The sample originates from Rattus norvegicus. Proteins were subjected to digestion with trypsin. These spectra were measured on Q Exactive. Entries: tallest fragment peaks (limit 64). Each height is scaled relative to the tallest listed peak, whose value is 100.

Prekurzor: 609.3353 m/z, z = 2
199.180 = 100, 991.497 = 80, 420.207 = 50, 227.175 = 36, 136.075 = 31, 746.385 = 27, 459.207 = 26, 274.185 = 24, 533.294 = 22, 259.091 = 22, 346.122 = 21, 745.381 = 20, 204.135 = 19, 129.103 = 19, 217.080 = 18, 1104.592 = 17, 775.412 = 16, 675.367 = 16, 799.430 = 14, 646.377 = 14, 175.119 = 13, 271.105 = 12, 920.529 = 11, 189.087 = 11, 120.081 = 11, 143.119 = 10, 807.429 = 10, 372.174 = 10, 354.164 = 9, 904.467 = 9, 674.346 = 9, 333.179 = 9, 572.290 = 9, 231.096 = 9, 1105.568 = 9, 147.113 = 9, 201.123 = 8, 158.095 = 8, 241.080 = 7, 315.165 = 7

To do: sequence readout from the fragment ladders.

The 2+ precursor at m/z 609.3353 corresponds to a neutral mass of 1216.656 Da.

Reading the y ions from the C-terminus, with water plus a proton (19.018) as the start:
y1 147.113: +128.095 = K
y2 204.135: +57.022 = G
y3 333.179: +129.044 = E
y4 420.207: +87.028 = S
y5 533.294: +113.087 = L/I
y6 646.377: +113.083 = L/I
y7 775.412: +129.035 = E
y8 904.467: +129.055 = E
y9 991.497: +87.030 = S
y10 1104.592: +113.095 = L/I
From the end of the y ladder to the whole peptide (MH+): 113.07 = L/I

From a start of one proton (1.007), the b ions read from the N-terminal end:
b2 227.175: +226.168 = a mass that would fit L/I + L/I
b? 572.290: +345.115 = a gap, left open

ILSEELISEGK matches; calculated mass 1216.655 Da. Telling L from I takes more than these masses.

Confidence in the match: 99%
Interpreted peaks:
y1 147.113
y2 204.135
y3 333.179
y4 420.207
y5 533.294
y6 646.377
y7 775.412
y8 904.467
y9 991.497
y10 1104.592
b2 227.175
b5 572.290
y1-H2O 129.103
y3-H2O 315.165
a2 199.180
int SE-CO 189.087
int LS 201.123
int SE 217.080
int EE-CO 231.096
int EE-H2O 241.080
int EE 259.091
int LSEE 459.207